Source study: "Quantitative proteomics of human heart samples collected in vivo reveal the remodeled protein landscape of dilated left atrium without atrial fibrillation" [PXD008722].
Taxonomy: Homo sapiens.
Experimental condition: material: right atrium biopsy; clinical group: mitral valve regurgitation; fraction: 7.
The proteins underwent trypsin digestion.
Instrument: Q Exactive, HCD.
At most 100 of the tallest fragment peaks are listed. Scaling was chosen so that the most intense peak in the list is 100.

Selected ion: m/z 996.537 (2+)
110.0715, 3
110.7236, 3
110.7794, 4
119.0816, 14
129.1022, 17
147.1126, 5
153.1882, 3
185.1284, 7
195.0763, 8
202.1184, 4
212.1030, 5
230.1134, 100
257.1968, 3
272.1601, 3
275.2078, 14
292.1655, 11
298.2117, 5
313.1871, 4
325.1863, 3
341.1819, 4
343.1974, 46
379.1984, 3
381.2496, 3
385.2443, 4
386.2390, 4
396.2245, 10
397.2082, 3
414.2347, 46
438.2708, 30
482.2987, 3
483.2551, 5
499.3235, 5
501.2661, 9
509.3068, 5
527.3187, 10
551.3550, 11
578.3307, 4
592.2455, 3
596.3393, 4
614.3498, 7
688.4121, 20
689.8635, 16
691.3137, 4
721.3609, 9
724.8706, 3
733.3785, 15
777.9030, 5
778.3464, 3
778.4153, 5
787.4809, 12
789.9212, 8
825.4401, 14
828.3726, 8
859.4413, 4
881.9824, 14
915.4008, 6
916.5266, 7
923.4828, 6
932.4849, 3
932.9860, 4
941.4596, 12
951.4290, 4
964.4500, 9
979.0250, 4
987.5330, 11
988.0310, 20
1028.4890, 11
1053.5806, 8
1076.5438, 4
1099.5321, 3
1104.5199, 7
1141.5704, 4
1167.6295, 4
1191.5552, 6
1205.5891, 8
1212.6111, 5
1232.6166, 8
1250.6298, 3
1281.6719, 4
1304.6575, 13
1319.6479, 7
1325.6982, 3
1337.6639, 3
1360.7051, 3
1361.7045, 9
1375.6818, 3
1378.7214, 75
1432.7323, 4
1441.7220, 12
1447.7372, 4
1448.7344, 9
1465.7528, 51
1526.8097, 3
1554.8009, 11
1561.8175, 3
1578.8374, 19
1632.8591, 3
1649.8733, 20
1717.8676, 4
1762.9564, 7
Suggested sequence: TQIALSPNNHEVHIYKK (almost certain)
Mods: none; Elemental formula: C89H142N26O26; Theoretical neutral mass: 1991.0589 Da; Share of listed intensity explained: 82%; Backbone bonds with an ion: 15 of 16; Protein: Actin-related protein 2/3 complex subunit 1A (ARPC1A, Q92747); Organism: Homo sapiens
Marked peaks: 230.11 b2, 1378.72 y11, 1465.75 y12, 343.20 b3, 414.23 b4, 438.27 y3, 1649.87 y14, 988.03 p-NH3²⁺, 688.41 y5, 1578.84 y13, 129.10 y1-H2O, 689.86 y11²⁺, 733.38 y12²⁺, 825.44 b8, 881.98 y15²⁺, 275.21 y2, 1304.66 b12, 787.48 y6, 1441.72 b13, 1554.80 b14, 987.53 p-H2O²⁺, 551.36 y4, 292.17 internal-YK, 396.22 b4-H2O, 527.32 b5, 1448.73 y12-NH3, 1361.70 y11-NH3, 721.36 b13²⁺, 1205.59 b11, 1053.58 y8, 789.92 y13²⁺, 614.35 b6, 916.53 y7, 185.13 internal-IA, 1762.96 y15, 923.48 b16²⁺, 777.90 b14²⁺, 499.32 a5, 212.10 b2-H2O, 147.11 y1, 298.21 internal-IAL, 509.31 b5-H2O, 386.24 a4, 1447.74 y12-H2O, 859.44 b15²⁺, 1281.67 y10, 1167.63 y9, 1717.87 b15, 596.34 b6-H2O, 691.31 internal-PNNHEV, 313.19 internal-QIA, 202.12 a2, 385.24 internal-IALS, 1076.54 b10, 592.25 internal-PNNHE, 1360.71 y11-H2O, 110.07 Imm-H, 272.16 internal-ALS, 724.87 y12-NH3²⁺, 257.20 y2-H2O, 1526.81 a14, 397.21 b4-NH3, 1632.86 y14-NH3, 325.19 b3-H2O, 1561.82 y13-NH3